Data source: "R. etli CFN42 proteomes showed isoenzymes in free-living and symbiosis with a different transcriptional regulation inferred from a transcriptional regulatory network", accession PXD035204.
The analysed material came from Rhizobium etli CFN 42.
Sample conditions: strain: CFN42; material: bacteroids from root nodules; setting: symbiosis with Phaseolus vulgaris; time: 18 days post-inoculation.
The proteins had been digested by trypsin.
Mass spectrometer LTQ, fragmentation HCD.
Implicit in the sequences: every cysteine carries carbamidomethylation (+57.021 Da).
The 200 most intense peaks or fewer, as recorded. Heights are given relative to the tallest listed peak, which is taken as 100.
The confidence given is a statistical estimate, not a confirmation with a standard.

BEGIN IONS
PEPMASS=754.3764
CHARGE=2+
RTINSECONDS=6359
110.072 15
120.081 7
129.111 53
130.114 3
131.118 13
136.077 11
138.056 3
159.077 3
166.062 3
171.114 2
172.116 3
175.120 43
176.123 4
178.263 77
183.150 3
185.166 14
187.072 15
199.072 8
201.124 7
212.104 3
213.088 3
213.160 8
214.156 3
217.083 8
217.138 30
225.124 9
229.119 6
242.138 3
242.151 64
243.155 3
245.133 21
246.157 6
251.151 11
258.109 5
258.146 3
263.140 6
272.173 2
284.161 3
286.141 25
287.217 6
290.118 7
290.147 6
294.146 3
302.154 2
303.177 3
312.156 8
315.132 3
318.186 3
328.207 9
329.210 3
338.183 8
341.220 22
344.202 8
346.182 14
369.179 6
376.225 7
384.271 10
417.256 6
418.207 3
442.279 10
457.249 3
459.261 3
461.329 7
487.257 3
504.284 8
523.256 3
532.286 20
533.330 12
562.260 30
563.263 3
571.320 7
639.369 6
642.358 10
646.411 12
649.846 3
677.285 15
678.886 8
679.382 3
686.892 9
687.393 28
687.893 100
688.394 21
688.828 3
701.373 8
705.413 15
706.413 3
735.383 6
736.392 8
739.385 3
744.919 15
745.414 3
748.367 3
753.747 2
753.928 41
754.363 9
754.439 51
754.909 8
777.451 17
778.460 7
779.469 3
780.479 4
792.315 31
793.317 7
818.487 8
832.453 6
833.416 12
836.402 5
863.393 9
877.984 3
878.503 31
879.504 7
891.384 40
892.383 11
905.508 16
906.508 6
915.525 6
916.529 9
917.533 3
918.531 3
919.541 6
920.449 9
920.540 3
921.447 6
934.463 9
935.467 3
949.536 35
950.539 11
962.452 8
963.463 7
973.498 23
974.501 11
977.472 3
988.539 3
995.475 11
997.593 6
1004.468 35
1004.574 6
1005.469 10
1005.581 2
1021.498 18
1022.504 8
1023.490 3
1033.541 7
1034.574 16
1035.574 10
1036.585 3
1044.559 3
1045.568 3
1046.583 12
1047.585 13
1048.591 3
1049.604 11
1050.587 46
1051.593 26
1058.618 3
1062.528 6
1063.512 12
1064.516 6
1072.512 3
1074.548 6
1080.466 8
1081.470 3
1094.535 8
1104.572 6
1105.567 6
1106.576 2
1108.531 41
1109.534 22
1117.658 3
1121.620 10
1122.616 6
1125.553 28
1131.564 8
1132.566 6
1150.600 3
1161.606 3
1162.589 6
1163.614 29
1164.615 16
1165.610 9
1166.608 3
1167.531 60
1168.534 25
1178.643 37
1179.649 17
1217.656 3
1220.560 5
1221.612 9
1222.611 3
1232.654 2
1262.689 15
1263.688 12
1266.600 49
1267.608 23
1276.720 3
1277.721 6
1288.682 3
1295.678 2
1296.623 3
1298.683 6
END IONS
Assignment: LQVYLVDDGSENR (high, 99%)
PTMs: none
Elemental formula: C64H102N18O24
Monoisotopic mass: 1506.7314 Da
Matched intensity: 22%
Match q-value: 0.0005
From protein: N-acetylglucosaminyltransferase protein (RHE_PD00281, Q8KLG3)
Peak assignments: 242.151 is b2; 1167.531 is y10; 1266.600 is y11; 175.120 is y1; 891.384 is y8; 1004.468 is y9; 792.315 is y7; 562.260 is y5; 1168.534 is y10 13C; 1267.608 is y11 13C; 341.220 is b3; 677.285 is y6; 136.077 is imm(Y); 892.383 is y8 13C; 1005.469 is y9 13C; 225.124 is b2-NH3; 504.284 is b4; 793.317 is y7 13C; 376.225 is internal VYL; 176.123 is y1 13C; 214.156 is a2; 688.828 is y12-H2O^2; 487.257 is b4-NH3; 243.155 is b2 13C; 418.207 is y3; 563.263 is y5 13C